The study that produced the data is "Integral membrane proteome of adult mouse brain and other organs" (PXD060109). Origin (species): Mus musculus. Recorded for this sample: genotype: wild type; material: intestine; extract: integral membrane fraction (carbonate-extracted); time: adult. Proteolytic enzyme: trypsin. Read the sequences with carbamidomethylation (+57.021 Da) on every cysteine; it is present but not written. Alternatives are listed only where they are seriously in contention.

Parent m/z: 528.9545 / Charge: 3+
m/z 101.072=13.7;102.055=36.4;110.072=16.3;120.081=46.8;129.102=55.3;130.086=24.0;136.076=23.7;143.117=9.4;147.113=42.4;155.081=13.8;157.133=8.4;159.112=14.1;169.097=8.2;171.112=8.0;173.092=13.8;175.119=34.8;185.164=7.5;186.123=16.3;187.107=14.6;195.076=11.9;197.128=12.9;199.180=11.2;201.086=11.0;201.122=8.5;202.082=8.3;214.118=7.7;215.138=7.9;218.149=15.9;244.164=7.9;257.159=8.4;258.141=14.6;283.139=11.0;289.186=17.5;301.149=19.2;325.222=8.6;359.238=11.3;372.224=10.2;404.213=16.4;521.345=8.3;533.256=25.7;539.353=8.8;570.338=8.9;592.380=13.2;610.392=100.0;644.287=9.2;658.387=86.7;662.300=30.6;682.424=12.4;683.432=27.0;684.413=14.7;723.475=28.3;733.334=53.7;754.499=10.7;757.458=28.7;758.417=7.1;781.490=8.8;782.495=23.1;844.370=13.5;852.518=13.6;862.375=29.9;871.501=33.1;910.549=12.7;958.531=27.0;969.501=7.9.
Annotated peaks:
147.113 → y1
218.149 → y2
289.186 → y3
404.213 → y4
533.256 → y5
662.300 → y6
733.334 → y7
862.375 → y8
325.222 → b3
539.353 → b5
610.392 → b6
723.475 → b7
852.518 → b8
129.102 → y1-H2O
130.086 → y1-NH3
201.122 → y2-NH3
644.287 → y6-H2O
844.370 → y8-H2O
521.345 → b5-H2O
592.380 → b6-H2O
102.055 → Imm-E
ID: KPVLTAIEAEEDAAK
P(correct): 0.99
Also possible: none
PTMs: none | Formula: C69H117N17O25 | Mass error: +0.6 ppm | Matched intensity: 44% | Bond coverage: 11 of 14 | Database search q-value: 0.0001 | Protein match: Isoform 2 of Protein sel-1 homolog 1 (Sel1l, Q9Z2G6-2) | Position in protein: 108-122 | Organism: Mus musculus | Order taken from the database: K1-V3, L4-T5